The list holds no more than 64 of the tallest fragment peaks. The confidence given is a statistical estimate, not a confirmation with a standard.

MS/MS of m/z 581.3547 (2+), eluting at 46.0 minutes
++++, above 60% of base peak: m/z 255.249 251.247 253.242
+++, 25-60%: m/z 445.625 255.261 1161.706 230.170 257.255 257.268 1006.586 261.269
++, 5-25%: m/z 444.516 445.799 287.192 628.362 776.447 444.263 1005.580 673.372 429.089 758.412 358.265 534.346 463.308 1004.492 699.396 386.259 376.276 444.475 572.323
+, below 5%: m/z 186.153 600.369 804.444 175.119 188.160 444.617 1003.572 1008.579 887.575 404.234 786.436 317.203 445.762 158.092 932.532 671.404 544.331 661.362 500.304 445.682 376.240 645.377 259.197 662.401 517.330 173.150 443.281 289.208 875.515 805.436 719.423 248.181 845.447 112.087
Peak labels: 230.170 whole tag; 259.197 a1; 287.192 b1; 358.265 a2; 376.276 y1; 386.259 b2; 443.281 b3; 463.308 y2; 500.304 b4; 534.346 y3; 600.369 a5; 628.362 b5; 645.377 y4-NH3; 662.401 y4; 671.404 a6; 699.396 b6; 719.423 y5; 776.447 y6; 786.436 b7; 875.515 y7; 1161.706 p
Interpretation: [+229.1629]-GVGGQASK[+229.1629]
Reliability: fairly high
Chemical formula: C44[13C]8H90N12[15N]2O15
Error: +2.5 ppm
Explained intensity: 24%

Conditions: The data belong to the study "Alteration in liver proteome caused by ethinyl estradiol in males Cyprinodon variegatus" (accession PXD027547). Sample: Cyprinodon variegatus. Experimental condition: run type: fraction series; material: liver; sex: male; TMT mix: 5 ethinyl estradiol 100 ng/L pools and 5 solvent control (DMSO) pools; time: 7 days exposure. Proteins were digested with trypsin. Mass spectrometer: LTQ Orbitrap Elite.